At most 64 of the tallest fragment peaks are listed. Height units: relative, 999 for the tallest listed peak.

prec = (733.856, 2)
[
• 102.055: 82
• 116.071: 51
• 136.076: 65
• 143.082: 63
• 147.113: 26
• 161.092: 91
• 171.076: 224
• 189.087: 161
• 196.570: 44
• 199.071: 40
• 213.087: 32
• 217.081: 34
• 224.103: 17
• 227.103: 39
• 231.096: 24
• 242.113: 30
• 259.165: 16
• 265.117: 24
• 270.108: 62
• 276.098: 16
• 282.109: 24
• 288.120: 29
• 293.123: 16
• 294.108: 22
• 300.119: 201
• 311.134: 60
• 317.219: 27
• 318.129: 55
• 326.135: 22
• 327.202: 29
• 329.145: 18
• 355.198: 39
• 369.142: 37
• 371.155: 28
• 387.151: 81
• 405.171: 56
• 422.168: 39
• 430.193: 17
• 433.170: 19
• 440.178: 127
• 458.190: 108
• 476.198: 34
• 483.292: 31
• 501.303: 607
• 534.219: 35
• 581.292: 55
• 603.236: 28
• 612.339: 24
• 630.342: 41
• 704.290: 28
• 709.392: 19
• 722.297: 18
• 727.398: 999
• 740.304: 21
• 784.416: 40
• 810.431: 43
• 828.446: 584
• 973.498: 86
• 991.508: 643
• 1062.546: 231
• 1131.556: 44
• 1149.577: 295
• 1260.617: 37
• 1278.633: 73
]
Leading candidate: STESAYTPEPSGLK (prob. 99%)
PTMs: none | Chemical formula: C63H99N15O25 | Explained intensity: 85% | Bond coverage: 10 of 13 | Species: Sordaria macrospora
Assignments: 147.113 = y1, 317.219 = y3, 501.303 = y5, 630.342 = y6, 727.398 = y7, 828.446 = y8, 991.508 = y9, 1062.546 = y10, 1149.577 = y11, 189.087 = b2, 318.129 = b3, 476.198 = b5, 740.304 = b7, 483.292 = y5-H2O, 612.339 = y6-H2O, 709.392 = y7-H2O, 355.198 = y7-H2O 2+, 810.431 = y8-H2O, 973.498 = y9-H2O, 1260.617 = y12-H2O, 171.076 = b2-H2O, 300.119 = b3-H2O, 387.151 = b4-H2O, 458.190 = b5-H2O, 722.297 = b7-H2O, 161.092 = a2, 199.071 = int ES-H2O, 213.087 = int TE-H2O, 217.081 = int ES, 224.103 = int PSG-H2O, 227.103 = int PE, 231.096 = int TE, 242.113 = int PSG, 265.117 = int YT, 270.108 = int ESA-H2O, 288.120 = int ESA, 371.155 = int EPSG, 581.292 = int PEPSGL, 102.055 = imm E, 136.076 = imm Y

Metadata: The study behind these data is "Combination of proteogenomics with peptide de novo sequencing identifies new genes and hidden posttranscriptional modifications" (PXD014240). Sample from Sordaria macrospora. The protein sample was treated with trypsin for digestion.